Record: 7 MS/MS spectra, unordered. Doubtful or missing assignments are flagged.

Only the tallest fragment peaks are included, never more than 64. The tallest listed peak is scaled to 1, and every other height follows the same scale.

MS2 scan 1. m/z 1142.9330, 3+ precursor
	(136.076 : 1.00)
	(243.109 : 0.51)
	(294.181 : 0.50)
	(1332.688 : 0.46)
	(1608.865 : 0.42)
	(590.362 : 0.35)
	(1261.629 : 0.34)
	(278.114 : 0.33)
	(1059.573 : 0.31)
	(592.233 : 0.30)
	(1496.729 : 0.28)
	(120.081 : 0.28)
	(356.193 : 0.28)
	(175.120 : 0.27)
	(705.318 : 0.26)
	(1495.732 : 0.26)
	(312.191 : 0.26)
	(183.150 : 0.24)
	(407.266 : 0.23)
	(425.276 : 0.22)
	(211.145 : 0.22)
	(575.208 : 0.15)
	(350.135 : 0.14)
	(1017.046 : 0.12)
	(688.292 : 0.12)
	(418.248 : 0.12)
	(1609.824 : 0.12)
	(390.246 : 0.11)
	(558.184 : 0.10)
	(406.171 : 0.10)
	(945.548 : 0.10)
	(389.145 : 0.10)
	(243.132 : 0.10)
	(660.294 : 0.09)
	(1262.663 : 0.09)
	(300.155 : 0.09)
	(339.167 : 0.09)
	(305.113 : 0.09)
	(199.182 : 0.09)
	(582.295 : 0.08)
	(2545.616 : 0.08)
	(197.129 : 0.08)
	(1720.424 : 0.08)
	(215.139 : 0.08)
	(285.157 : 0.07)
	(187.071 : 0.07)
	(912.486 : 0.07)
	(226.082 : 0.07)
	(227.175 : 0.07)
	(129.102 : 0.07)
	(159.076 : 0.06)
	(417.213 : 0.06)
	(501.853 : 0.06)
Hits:
#1 DAYNQLLEGLFGAPLTILYASDNGNAISLSKR with an M+2 precursor | 0.90
Theoretical neutral mass: 3423.7674 Da
Precursor neutral mass: 3425.777 Da (M+2 peak)
Residues whose order the peaks leave open: D1-A2, N4-Q5, L7-A13, P14-I17, S21-D22, G24-I27, S28-L29, S30-K31
Explained peaks:
	(136.076 : 1.00) (immonium Y)
	(243.109 : 0.51) (NQ internal)
	(294.181 : 0.50) (PLT-H2O internal)
	(1332.688 : 0.46) (y13)
	(1608.865 : 0.42) (y15)
	(590.362 : 0.35) (y5)
	(1261.629 : 0.34) (y12)
	(278.114 : 0.33) (YN internal)
	(1059.573 : 0.31) (y10)
	(592.233 : 0.30) (b5)
	(1496.729 : 0.28) (y14 isotope)
	(120.081 : 0.28) (immonium F)
	(356.193 : 0.28) (NQL internal)
	(175.120 : 0.27) (y1)
	(705.318 : 0.26) (b6)
	(1495.732 : 0.26) (y14)
	(312.191 : 0.26) (PLT internal)
	(183.150 : 0.24) (PL-CO internal)
	(407.266 : 0.23) (n/a)
	(425.276 : 0.22) (PLTI internal)
	(211.145 : 0.22) (PL internal)
	(575.208 : 0.15) (b5-NH3)
	(350.135 : 0.14) (b3)
	(1017.046 : 0.12) (y19²⁺)
	(688.292 : 0.12) (b6-NH3)
	(418.248 : 0.12) (n/a)
	(1609.824 : 0.12) (n/a)
	(390.246 : 0.11) (y3)
	(558.184 : 0.10) (n/a)
	(406.171 : 0.10) (YNQ internal)
	(945.548 : 0.10) (y9)
	(389.145 : 0.10) (n/a)
	(243.132 : 0.10) (LE internal)
	(660.294 : 0.09) (n/a)
	(1262.663 : 0.09) (n/a)
	(300.155 : 0.09) (LEG internal)
	(339.167 : 0.09) (n/a)
	(305.113 : 0.09) (n/a)
	(199.182 : 0.09) (LL-CO internal)
	(582.295 : 0.08) (n/a)
	(2545.616 : 0.08) (n/a)
	(197.129 : 0.08) (LT-H2O internal)
	(1720.424 : 0.08) (n/a)
	(215.139 : 0.08) (LT internal)
	(285.157 : 0.07) (n/a)
	(187.071 : 0.07) (b2)
	(912.486 : 0.07) (n/a)
	(226.082 : 0.07) (n/a)
	(227.175 : 0.07) (LL internal)
	(129.102 : 0.07) (n/a)
	(159.076 : 0.06) (a2)
	(417.213 : 0.06) (n/a)
	(501.853 : 0.06) (n/a)

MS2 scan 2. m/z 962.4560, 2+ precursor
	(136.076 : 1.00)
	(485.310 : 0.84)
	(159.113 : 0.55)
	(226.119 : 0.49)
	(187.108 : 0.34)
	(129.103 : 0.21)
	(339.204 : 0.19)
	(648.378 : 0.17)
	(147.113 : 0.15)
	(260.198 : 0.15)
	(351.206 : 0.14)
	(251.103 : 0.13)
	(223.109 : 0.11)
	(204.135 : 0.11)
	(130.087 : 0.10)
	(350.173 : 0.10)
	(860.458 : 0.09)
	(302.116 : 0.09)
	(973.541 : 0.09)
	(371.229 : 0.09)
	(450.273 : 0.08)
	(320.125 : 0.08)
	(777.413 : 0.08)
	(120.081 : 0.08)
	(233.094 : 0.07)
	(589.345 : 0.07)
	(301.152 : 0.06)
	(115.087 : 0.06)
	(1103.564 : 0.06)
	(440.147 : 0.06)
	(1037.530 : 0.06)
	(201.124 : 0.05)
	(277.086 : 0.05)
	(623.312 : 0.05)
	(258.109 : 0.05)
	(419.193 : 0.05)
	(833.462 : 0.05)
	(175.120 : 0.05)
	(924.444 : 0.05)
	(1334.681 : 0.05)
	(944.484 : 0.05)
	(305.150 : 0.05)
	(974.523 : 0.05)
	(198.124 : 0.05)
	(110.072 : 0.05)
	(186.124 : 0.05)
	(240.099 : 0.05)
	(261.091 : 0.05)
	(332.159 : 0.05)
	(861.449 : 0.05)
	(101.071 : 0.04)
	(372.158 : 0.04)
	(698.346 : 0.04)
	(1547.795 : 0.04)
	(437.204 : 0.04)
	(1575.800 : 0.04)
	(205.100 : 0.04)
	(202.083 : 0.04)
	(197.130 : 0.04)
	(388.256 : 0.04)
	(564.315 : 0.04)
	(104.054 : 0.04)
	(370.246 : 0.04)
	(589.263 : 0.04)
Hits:
#1 SVYSSTMELM[Oxidation]EYPQIK with an M+2 precursor | 0.98
Theoretical neutral mass: 1920.8849 Da
Precursor neutral mass: 1922.897 Da (M+2 peak)
Residues whose order the peaks leave open: S1-V2, S5-E8
Explained peaks:
	(136.076 : 1.00) (immonium Y)
	(485.310 : 0.84) (y4)
	(159.113 : 0.55) (a2)
	(226.119 : 0.49) (PQ internal)
	(187.108 : 0.34) (b2)
	(129.103 : 0.21) (y1-H2O)
	(339.204 : 0.19) (PQI internal)
	(648.378 : 0.17) (y5)
	(147.113 : 0.15) (y1)
	(260.198 : 0.15) (y2)
	(351.206 : 0.14) (n/a)
	(251.103 : 0.13) (YS internal)
	(223.109 : 0.11) (YS-CO internal)
	(204.135 : 0.11) (n/a)
	(130.087 : 0.10) (y1-NH3)
	(350.173 : 0.10) (b3)
	(860.458 : 0.09) (y7-CH4SO)
	(302.116 : 0.09) (n/a)
	(973.541 : 0.09) (y8-CH4SO)
	(371.229 : 0.09) (y3-NH3)
	(450.273 : 0.08) (n/a)
	(320.125 : 0.08) (n/a)
	(777.413 : 0.08) (y6)
	(120.081 : 0.08) (n/a)
	(233.094 : 0.07) (TM internal)
	(589.345 : 0.07) (n/a)
	(301.152 : 0.06) (n/a)
	(115.087 : 0.06) (n/a)
	(1103.564 : 0.06) (n/a)
	(440.147 : 0.06) (M[Oxidation]EY internal)
	(1037.530 : 0.06) (y8)
	(201.124 : 0.05) (n/a)
	(277.086 : 0.05) (M[Oxidation]E internal)
	(623.312 : 0.05) (n/a)
	(258.109 : 0.05) (n/a)
	(419.193 : 0.05) (b4-H2O)
	(833.462 : 0.05) (n/a)
	(175.120 : 0.05) (n/a)
	(924.444 : 0.05) (y7)
	(1334.681 : 0.05) (n/a)
	(944.484 : 0.05) (n/a)
	(305.150 : 0.05) (n/a)
	(974.523 : 0.05) (n/a)
	(198.124 : 0.05) (PQ-CO internal)
	(110.072 : 0.05) (n/a)
	(186.124 : 0.05) (n/a)
	(240.099 : 0.05) (n/a)
	(261.091 : 0.05) (ME internal)
	(332.159 : 0.05) (b3-H2O)
	(861.449 : 0.05) (n/a)
	(101.071 : 0.04) (immonium Q)
	(372.158 : 0.04) (n/a)
	(698.346 : 0.04) (n/a)
	(1547.795 : 0.04) (n/a)
	(437.204 : 0.04) (b4)
	(1575.800 : 0.04) (n/a)
	(205.100 : 0.04) (TM-CO internal)
	(202.083 : 0.04) (n/a)
	(197.130 : 0.04) (n/a)
	(388.256 : 0.04) (y3)
	(564.315 : 0.04) (n/a)
	(104.054 : 0.04) (immonium M)
	(370.246 : 0.04) (y3-H2O)
	(589.263 : 0.04) (n/a)

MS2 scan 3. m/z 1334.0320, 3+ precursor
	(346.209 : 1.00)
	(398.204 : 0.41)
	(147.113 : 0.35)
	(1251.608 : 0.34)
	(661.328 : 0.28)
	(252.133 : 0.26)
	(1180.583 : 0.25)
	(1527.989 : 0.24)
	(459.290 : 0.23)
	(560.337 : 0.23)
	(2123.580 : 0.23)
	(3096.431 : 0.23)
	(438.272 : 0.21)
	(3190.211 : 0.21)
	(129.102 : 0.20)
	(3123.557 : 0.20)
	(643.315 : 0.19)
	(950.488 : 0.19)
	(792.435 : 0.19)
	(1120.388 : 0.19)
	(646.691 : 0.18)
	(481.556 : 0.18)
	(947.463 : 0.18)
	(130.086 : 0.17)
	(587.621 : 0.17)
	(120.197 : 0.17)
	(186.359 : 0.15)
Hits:
#1 IVESMTPATQPGLLGVC[Carbamidomethyl]LSGAGPTILALATENFETIAQK with an M+1 precursor | 0.55
Precursor neutral mass: 3999.074 Da (M+1 peak)
Explained peaks:
	(346.209 : 1.00) (y3)
	(398.204 : 0.41) (PATQ internal)
	(147.113 : 0.35) (y1)
	(1251.608 : 0.34) (y11)
	(661.328 : 0.28) (b6)
	(252.133 : 0.26) (n/a)
	(1180.583 : 0.25) (y10)
	(1527.989 : 0.24) (n/a)
	(459.290 : 0.23) (y4)
	(560.337 : 0.23) (y5)
	(2123.580 : 0.23) (n/a)
	(3096.431 : 0.23) (n/a)
	(438.272 : 0.21) (PGLLG internal)
	(3190.211 : 0.21) (n/a)
	(129.102 : 0.20) (y1-H2O)
	(3123.557 : 0.20) (n/a)
	(643.315 : 0.19) (b6-H2O)
	(950.488 : 0.19) (y8)
	(792.435 : 0.19) (n/a)
	(1120.388 : 0.19) (n/a)
	(646.691 : 0.18) (n/a)
	(481.556 : 0.18) (n/a)
	(947.463 : 0.18) (n/a)
	(130.086 : 0.17) (y1-NH3)
	(587.621 : 0.17) (n/a)
	(120.197 : 0.17) (n/a)
	(186.359 : 0.15) (n/a)

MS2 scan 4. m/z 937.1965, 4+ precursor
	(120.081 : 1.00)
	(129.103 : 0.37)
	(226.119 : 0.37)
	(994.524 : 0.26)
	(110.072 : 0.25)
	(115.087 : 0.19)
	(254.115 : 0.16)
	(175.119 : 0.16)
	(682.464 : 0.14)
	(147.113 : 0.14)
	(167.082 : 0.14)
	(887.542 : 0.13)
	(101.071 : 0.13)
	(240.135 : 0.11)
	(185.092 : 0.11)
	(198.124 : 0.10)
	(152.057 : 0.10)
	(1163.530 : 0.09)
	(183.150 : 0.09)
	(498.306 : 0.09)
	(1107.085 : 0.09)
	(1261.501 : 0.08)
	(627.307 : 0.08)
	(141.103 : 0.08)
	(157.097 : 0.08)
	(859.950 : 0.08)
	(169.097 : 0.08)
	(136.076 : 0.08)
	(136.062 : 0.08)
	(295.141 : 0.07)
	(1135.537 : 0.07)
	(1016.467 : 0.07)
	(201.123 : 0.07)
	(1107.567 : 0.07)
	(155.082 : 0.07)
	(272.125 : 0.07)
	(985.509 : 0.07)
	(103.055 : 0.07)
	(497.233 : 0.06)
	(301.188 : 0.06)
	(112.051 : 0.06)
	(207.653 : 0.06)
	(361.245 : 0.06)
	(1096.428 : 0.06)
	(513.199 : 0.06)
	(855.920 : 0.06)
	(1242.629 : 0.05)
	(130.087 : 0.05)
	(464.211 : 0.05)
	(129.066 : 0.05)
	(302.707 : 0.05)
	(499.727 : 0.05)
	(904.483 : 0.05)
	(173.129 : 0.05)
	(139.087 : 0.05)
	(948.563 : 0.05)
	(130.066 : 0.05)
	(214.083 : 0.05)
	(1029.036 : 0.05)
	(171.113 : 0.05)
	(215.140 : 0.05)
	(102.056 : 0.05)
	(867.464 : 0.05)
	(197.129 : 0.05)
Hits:
#1 VRGNS[Phospho]MSSGSAFPSSPQPTTASNSPFHHTLVHTIK with an M+1 precursor | 0.50
#2 VRGNSMS[Phospho]SGSAFPSSPQPTTASNSPFHHTLVHTIK with an M+1 precursor | 0.15
#3 VRGNSMSS[Phospho]GSAFPSSPQPTTASNSPFHHTLVHTIK with an M+1 precursor | 0.15
#4 VRGNSMSSGS[Phospho]AFPSSPQPTTASNSPFHHTLVHTIK with an M+1 precursor | 0.05
The site of the modification is ambiguous.
Precursor neutral mass: 3744.757 Da (M+1 peak)
Explained peaks (top candidate):
	(120.081 : 1.00) (b2-NH3²⁺)
	(129.103 : 0.37) (y1-H2O)
	(226.119 : 0.37) (n/a)
	(994.524 : 0.26) (y18²⁺)
	(110.072 : 0.25) (immonium H)
	(115.087 : 0.19) (n/a)
	(254.115 : 0.16) (PSS-H2O internal)
	(175.119 : 0.16) (n/a)
	(682.464 : 0.14) (n/a)
	(147.113 : 0.14) (y1)
	(167.082 : 0.14) (n/a)
	(887.542 : 0.13) (n/a)
	(101.071 : 0.13) (immonium Q)
	(240.135 : 0.11) (n/a)
	(185.092 : 0.11) (n/a)
	(198.124 : 0.10) (n/a)
	(152.057 : 0.10) (n/a)
	(1163.530 : 0.09) (b12-H3PO4)
	(183.150 : 0.09) (n/a)
	(498.306 : 0.09) (y4)
	(1107.085 : 0.09) (y20²⁺)
	(1261.501 : 0.08) (b12)
	(627.307 : 0.08) (b6-H3PO4)
	(141.103 : 0.08) (n/a)
	(157.097 : 0.08) (n/a)
	(859.950 : 0.08) (n/a)
	(169.097 : 0.08) (n/a)
	(136.076 : 0.08) (n/a)
	(136.062 : 0.08) (n/a)
	(295.141 : 0.07) (n/a)
	(1135.537 : 0.07) (n/a)
	(1016.467 : 0.07) (b11-H3PO4)
	(201.123 : 0.07) (n/a)
	(1107.567 : 0.07) (n/a)
	(155.082 : 0.07) (n/a)
	(272.125 : 0.07) (PSS internal)
	(985.509 : 0.07) (y18-H2O²⁺)
	(103.055 : 0.07) (n/a)
	(497.233 : 0.06) (PSSPQ internal)
	(301.188 : 0.06) (n/a)
	(112.051 : 0.06) (n/a)
	(207.653 : 0.06) (n/a)
	(361.245 : 0.06) (y3)
	(1096.428 : 0.06) (b11-H2O)
	(513.199 : 0.06) (b10-H2O²⁺)
	(855.920 : 0.06) (n/a)
	(1242.629 : 0.05) (y23²⁺)
	(130.087 : 0.05) (y1-NH3)
	(464.211 : 0.05) (n/a)
	(129.066 : 0.05) (n/a)
	(302.707 : 0.05) (n/a)
	(499.727 : 0.05) (n/a)
	(904.483 : 0.05) (n/a)
	(173.129 : 0.05) (n/a)
	(139.087 : 0.05) (n/a)
	(948.563 : 0.05) (y8)
	(130.066 : 0.05) (n/a)
	(214.083 : 0.05) (n/a)
	(1029.036 : 0.05) (n/a)
	(171.113 : 0.05) (n/a)
	(215.140 : 0.05) (n/a)
	(102.056 : 0.05) (n/a)
	(867.464 : 0.05) (n/a)
	(197.129 : 0.05) (n/a)

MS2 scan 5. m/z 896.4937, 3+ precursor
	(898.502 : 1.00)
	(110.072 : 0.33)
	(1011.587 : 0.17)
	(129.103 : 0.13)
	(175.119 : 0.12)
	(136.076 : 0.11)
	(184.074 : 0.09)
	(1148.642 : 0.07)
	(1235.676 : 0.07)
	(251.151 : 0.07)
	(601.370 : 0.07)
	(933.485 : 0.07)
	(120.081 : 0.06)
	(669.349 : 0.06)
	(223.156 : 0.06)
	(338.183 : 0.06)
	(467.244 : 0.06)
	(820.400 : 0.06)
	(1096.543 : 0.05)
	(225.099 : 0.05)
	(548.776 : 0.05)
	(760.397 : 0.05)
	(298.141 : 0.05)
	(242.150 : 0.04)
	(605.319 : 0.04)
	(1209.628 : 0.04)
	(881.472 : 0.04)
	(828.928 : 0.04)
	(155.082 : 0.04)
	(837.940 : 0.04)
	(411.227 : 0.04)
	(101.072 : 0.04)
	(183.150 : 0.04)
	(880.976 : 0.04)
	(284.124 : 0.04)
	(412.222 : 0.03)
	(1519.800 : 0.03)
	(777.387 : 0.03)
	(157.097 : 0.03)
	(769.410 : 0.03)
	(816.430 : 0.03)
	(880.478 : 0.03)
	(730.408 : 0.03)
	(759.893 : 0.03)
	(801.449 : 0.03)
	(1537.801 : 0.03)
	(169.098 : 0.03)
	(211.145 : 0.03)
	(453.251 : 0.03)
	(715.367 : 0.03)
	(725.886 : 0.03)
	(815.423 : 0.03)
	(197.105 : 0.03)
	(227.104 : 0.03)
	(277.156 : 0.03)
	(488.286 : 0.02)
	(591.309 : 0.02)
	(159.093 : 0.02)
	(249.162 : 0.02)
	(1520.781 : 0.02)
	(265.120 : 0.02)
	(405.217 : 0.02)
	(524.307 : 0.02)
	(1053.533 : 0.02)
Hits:
#1 GVGPEKDHIYLQLSHLPAEILAER with an M+2 precursor | 0.99
Theoretical neutral mass: 2684.4286 Da
Precursor neutral mass: 2686.459 Da (M+2 peak)
Residues whose order the peaks leave open: G1-V2, G3-H8, L21-E23
Explained peaks:
	(898.502 : 1.00) (y8)
	(110.072 : 0.33) (immonium H)
	(1011.587 : 0.17) (y9)
	(129.103 : 0.13) (a2)
	(175.119 : 0.12) (y1)
	(136.076 : 0.11) (immonium Y)
	(184.074 : 0.09) (n/a)
	(1148.642 : 0.07) (y10)
	(1235.676 : 0.07) (y11)
	(251.151 : 0.07) (HI internal)
	(601.370 : 0.07) (y5)
	(933.485 : 0.07) (b9)
	(120.081 : 0.06) (n/a)
	(669.349 : 0.06) (b12²⁺)
	(223.156 : 0.06) (HI-CO internal)
	(338.183 : 0.06) (LSH internal)
	(467.244 : 0.06) (b9²⁺)
	(820.400 : 0.06) (b8)
	(1096.543 : 0.05) (b10)
	(225.099 : 0.05) (SH internal)
	(548.776 : 0.05) (b10²⁺)
	(760.397 : 0.05) (b14-H2O²⁺)
	(298.141 : 0.05) (PAE internal)
	(242.150 : 0.04) (LQ internal)
	(605.319 : 0.04) (b11²⁺)
	(1209.628 : 0.04) (b11)
	(881.472 : 0.04) (y8-NH3)
	(828.928 : 0.04) (b15-H2O²⁺)
	(155.082 : 0.04) (GP internal)
	(837.940 : 0.04) (b15²⁺)
	(411.227 : 0.04) (LPAE internal)
	(101.072 : 0.04) (immonium Q)
	(183.150 : 0.04) (LP-CO internal)
	(880.976 : 0.04) (n/a)
	(284.124 : 0.04) (GPE internal)
	(412.222 : 0.03) (GPEK internal)
	(1519.800 : 0.03) (b14-H2O)
	(777.387 : 0.03) (n/a)
	(157.097 : 0.03) (b2)
	(769.410 : 0.03) (b14²⁺)
	(816.430 : 0.03) (n/a)
	(880.478 : 0.03) (y8-H2O)
	(730.408 : 0.03) (y6)
	(759.893 : 0.03) (n/a)
	(801.449 : 0.03) (y7)
	(1537.801 : 0.03) (b14)
	(169.098 : 0.03) (PA internal)
	(211.145 : 0.03) (LP internal)
	(453.251 : 0.03) (n/a)
	(715.367 : 0.03) (n/a)
	(725.886 : 0.03) (b13²⁺)
	(815.423 : 0.03) (n/a)
	(197.105 : 0.03) (SH-CO internal)
	(227.104 : 0.03) (PE internal)
	(277.156 : 0.03) (IY internal)
	(488.286 : 0.02) (y4)
	(591.309 : 0.02) (n/a)
	(159.093 : 0.02) (n/a)
	(249.162 : 0.02) (IY-CO internal)
	(1520.781 : 0.02) (b14-NH3)
	(265.120 : 0.02) (n/a)
	(405.217 : 0.02) (YLQ internal)
	(524.307 : 0.02) (PAEIL internal)
	(1053.533 : 0.02) (n/a)

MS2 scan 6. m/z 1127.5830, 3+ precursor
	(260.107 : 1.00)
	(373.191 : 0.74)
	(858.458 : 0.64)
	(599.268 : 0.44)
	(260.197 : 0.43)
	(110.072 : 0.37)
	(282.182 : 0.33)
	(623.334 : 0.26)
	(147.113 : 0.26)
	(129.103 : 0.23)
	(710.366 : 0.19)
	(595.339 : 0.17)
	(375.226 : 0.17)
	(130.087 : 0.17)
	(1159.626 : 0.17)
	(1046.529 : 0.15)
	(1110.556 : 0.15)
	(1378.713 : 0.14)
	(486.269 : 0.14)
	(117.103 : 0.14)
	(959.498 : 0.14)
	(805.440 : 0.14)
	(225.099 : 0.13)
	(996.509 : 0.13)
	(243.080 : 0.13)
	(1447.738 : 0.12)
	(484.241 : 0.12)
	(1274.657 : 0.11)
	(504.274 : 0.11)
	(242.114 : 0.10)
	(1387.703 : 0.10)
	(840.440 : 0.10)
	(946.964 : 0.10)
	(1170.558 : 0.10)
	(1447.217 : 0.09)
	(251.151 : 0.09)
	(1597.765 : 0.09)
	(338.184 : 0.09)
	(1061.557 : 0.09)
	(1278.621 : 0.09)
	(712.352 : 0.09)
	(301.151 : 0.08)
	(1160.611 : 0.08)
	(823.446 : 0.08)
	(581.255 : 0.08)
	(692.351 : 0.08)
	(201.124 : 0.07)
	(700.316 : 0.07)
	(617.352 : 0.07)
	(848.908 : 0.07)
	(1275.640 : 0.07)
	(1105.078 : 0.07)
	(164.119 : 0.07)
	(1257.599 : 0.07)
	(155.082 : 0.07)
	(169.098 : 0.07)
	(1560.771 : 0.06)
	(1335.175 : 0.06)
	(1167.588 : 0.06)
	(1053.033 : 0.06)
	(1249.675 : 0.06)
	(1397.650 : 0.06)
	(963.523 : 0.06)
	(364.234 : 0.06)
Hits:
#1 VC[Carbamidomethyl]IIHSLSMESPGREPVVIDLSTPGSLEDLK with an M+2 precursor | 0.99
Theoretical neutral mass: 3377.7211 Da
Precursor neutral mass: 3379.727 Da (M+2 peak)
Residues whose order the peaks leave open: V1-C2, S8-E10, P12-E15, P16-V17, P24-S26
Explained peaks:
	(260.107 : 1.00) (b2)
	(373.191 : 0.74) (b3)
	(858.458 : 0.64) (y8)
	(599.268 : 0.44) (PGSLED internal)
	(260.197 : 0.43) (y2)
	(110.072 : 0.37) (immonium H)
	(282.182 : 0.33) (n/a)
	(623.334 : 0.26) (b5)
	(147.113 : 0.26) (y1)
	(129.103 : 0.23) (y1-H2O)
	(710.366 : 0.19) (b6)
	(595.339 : 0.17) (a5)
	(375.226 : 0.17) (y3)
	(130.087 : 0.17) (y1-NH3)
	(1159.626 : 0.17) (y11)
	(1046.529 : 0.15) (y10)
	(1110.556 : 0.15) (b20²⁺)
	(1378.713 : 0.14) (y26²⁺)
	(486.269 : 0.14) (b4)
	(117.103 : 0.14) (n/a)
	(959.498 : 0.14) (y9)
	(805.440 : 0.14) (b7-H2O)
	(225.099 : 0.13) (HS internal)
	(996.509 : 0.13) (b18²⁺)
	(243.080 : 0.13) (n/a)
	(1447.738 : 0.12) (n/a)
	(484.241 : 0.12) (PGSLE internal)
	(1274.657 : 0.11) (y12)
	(504.274 : 0.11) (y4)
	(242.114 : 0.10) (SPG internal)
	(1387.703 : 0.10) (n/a)
	(840.440 : 0.10) (y8-H2O)
	(946.964 : 0.10) (b17²⁺)
	(1170.558 : 0.10) (b10)
	(1447.217 : 0.09) (y27²⁺)
	(251.151 : 0.09) (IH internal)
	(1597.765 : 0.09) (n/a)
	(338.184 : 0.09) (IHS internal)
	(1061.557 : 0.09) (y20²⁺)
	(1278.621 : 0.09) (n/a)
	(712.352 : 0.09) (n/a)
	(301.151 : 0.08) (n/a)
	(1160.611 : 0.08) (y22-H2O²⁺)
	(823.446 : 0.08) (b7)
	(581.255 : 0.08) (n/a)
	(692.351 : 0.08) (b6-H2O)
	(201.124 : 0.07) (SL internal)
	(700.316 : 0.07) (n/a)
	(617.352 : 0.07) (y5)
	(848.908 : 0.07) (b15²⁺)
	(1275.640 : 0.07) (n/a)
	(1105.078 : 0.07) (y21²⁺)
	(164.119 : 0.07) (n/a)
	(1257.599 : 0.07) (b11)
	(155.082 : 0.07) (PG internal)
	(169.098 : 0.07) (n/a)
	(1560.771 : 0.06) (n/a)
	(1335.175 : 0.06) (y25²⁺)
	(1167.588 : 0.06) (n/a)
	(1053.033 : 0.06) (b19²⁺)
	(1249.675 : 0.06) (n/a)
	(1397.650 : 0.06) (n/a)
	(963.523 : 0.06) (n/a)
	(364.234 : 0.06) (IIH internal)

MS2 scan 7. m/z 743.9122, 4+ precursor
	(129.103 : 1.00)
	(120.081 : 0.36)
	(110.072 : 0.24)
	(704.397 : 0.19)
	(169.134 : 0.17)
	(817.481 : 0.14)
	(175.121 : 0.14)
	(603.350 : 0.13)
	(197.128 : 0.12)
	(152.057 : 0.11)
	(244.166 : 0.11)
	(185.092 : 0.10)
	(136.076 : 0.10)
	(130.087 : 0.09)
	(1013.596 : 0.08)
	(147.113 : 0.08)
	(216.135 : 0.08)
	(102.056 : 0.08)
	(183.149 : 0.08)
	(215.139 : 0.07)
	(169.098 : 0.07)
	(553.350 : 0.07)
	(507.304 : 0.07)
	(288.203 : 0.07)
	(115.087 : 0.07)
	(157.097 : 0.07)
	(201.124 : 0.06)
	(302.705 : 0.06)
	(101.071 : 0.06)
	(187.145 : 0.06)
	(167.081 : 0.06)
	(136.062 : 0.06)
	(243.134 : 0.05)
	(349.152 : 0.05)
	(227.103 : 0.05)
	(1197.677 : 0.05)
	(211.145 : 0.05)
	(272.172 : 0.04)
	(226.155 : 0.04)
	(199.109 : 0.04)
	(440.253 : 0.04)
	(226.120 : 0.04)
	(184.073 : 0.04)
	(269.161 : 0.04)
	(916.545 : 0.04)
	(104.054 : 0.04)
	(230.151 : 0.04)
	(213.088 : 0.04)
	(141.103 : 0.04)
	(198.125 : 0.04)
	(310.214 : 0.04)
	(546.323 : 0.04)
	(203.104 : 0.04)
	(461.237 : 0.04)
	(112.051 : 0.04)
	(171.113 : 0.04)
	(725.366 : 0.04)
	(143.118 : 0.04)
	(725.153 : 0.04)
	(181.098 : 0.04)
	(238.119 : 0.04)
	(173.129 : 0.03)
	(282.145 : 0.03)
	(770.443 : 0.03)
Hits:
#1 TTKPLGS[Phospho]SLNKKPASLAPSPVITGSSKPK with an M+1 precursor | 0.30
#2 TTKPLGSS[Phospho]LNKKPASLAPSPVITGSSKPK with an M+1 precursor | 0.25
#3 TT[Phospho]KPLGSSLNKKPASLAPSPVITGSSKPK with an M+1 precursor | 0.10
#4 TTKPLGSSLNKKPAS[Phospho]LAPSPVITGSSKPK with an M+1 precursor | 0.10
The site of the modification is ambiguous.
Precursor neutral mass: 2971.620 Da (M+1 peak)
Explained peaks (top candidate):
	(129.103 : 1.00) (y1-H2O)
	(120.081 : 0.36) (n/a)
	(110.072 : 0.24) (n/a)
	(704.397 : 0.19) (y7)
	(169.134 : 0.17) (n/a)
	(817.481 : 0.14) (y8)
	(175.121 : 0.14) (n/a)
	(603.350 : 0.13) (y6)
	(197.128 : 0.12) (n/a)
	(152.057 : 0.11) (n/a)
	(244.166 : 0.11) (y2)
	(185.092 : 0.10) (b2-H2O)
	(136.076 : 0.10) (n/a)
	(130.087 : 0.09) (y1-NH3)
	(1013.596 : 0.08) (y10)
	(147.113 : 0.08) (y1)
	(216.135 : 0.08) (n/a)
	(102.056 : 0.08) (n/a)
	(183.149 : 0.08) (n/a)
	(215.139 : 0.07) (n/a)
	(169.098 : 0.07) (n/a)
	(553.350 : 0.07) (n/a)
	(507.304 : 0.07) (y10²⁺)
	(288.203 : 0.07) (n/a)
	(115.087 : 0.07) (n/a)
	(157.097 : 0.07) (b3-H2O²⁺)
	(201.124 : 0.06) (n/a)
	(302.705 : 0.06) (n/a)
	(101.071 : 0.06) (n/a)
	(187.145 : 0.06) (n/a)
	(167.081 : 0.06) (n/a)
	(136.062 : 0.06) (n/a)
	(243.134 : 0.05) (n/a)
	(349.152 : 0.05) (n/a)
	(227.103 : 0.05) (n/a)
	(1197.677 : 0.05) (y12)
	(211.145 : 0.05) (n/a)
	(272.172 : 0.04) (n/a)
	(226.155 : 0.04) (y2-H2O)
	(199.109 : 0.04) (n/a)
	(440.253 : 0.04) (PASLA internal)
	(226.120 : 0.04) (n/a)
	(184.073 : 0.04) (n/a)
	(269.161 : 0.04) (n/a)
	(916.545 : 0.04) (y9)
	(104.054 : 0.04) (n/a)
	(230.151 : 0.04) (y4²⁺)
	(213.088 : 0.04) (n/a)
	(141.103 : 0.04) (n/a)
	(198.125 : 0.04) (n/a)
	(310.214 : 0.04) (PVI internal)
	(546.323 : 0.04) (y5)
	(203.104 : 0.04) (b2)
	(461.237 : 0.04) (n/a)
	(112.051 : 0.04) (n/a)
	(171.113 : 0.04) (n/a)
	(725.366 : 0.04) (n/a)
	(143.118 : 0.04) (n/a)
	(725.153 : 0.04) (n/a)
	(181.098 : 0.04) (n/a)
	(238.119 : 0.04) (n/a)
	(173.129 : 0.03) (n/a)
	(282.145 : 0.03) (PSP internal)
	(770.443 : 0.03) (y16²⁺)

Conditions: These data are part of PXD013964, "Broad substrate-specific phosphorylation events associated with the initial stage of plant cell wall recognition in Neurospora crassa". Sample: Neurospora crassa. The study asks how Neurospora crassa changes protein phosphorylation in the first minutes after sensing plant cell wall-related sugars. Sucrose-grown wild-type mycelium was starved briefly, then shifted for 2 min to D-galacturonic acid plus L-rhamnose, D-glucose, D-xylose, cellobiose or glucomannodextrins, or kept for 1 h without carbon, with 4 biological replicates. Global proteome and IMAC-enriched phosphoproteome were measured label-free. Digestion protease: trypsin. The instrument was Q Exactive.